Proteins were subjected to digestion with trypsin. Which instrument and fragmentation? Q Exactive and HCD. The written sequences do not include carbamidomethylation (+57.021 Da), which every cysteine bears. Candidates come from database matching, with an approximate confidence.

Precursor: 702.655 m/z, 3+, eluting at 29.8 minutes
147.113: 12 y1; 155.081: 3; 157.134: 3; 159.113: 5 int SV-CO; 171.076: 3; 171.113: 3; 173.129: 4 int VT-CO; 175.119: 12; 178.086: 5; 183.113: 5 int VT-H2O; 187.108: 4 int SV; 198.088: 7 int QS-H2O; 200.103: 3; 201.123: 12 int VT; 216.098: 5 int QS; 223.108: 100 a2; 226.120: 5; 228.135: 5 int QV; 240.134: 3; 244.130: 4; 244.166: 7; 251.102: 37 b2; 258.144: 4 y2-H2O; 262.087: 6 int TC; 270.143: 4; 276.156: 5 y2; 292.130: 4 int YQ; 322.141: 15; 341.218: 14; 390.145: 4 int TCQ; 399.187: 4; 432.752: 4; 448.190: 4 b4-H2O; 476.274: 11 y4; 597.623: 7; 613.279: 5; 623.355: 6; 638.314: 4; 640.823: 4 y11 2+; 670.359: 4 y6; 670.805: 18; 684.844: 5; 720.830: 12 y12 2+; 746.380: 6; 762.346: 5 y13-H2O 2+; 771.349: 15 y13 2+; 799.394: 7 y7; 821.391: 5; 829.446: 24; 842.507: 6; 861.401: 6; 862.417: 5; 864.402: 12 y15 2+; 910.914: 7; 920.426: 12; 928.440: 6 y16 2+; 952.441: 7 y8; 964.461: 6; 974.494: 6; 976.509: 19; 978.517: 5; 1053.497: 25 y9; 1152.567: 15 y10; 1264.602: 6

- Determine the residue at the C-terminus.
  Lysine (K)

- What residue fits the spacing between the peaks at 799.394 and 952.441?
  The gap is 153.047, which matches histidine (H) with oxidation, residue mass 153.054.

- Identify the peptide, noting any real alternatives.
  - SYQSVTCQVTH(ox)EGHTVEK (90%)

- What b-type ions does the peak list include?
  b2.